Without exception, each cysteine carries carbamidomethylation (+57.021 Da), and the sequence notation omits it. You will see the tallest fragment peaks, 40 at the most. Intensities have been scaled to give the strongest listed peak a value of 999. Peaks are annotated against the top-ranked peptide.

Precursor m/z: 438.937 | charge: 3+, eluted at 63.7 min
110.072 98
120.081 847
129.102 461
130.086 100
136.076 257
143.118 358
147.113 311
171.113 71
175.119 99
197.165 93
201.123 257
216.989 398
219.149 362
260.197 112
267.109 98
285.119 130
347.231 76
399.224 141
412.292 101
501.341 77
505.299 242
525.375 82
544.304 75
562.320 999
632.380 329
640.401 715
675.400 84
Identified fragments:
- y1+ +K, 147.113
- y2+ +I, 260.197
- y3+ +S, 347.231
- y5+ +GT, 505.299
- y6+ +G, 562.320
- y7+ +L, 675.400
- b4+, 412.292
- b5+ +I, 525.375
- b6+ +D, 640.401
- y1-H2O+, 129.102
- y1-NH3+, 130.086
- y6-H2O+, 544.304
- int LG-CO, 143.118
- int LG, 171.113
- int SI, 201.123
- int LGID, 399.224
What it could be:
* KLLGIDLGGTSIK - 99%
Elemental formula: C59H107N15O18
Explained intensity: 60%
Cleavages seen: 8 of 12
Residues the ladder does not order: K1-G4, G9-T10

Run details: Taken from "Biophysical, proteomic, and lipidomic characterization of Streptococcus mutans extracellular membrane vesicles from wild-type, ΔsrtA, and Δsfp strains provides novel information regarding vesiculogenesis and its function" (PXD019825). The sample originates from Streptococcus mutans serotype C. Recorded for this sample: material: cytoplasmic membrane; medium: Terleckyj defined medium; genotype: sfp deletion. Peptides were produced with trypsin as the protease. Note that the instrument was Q Exactive HF.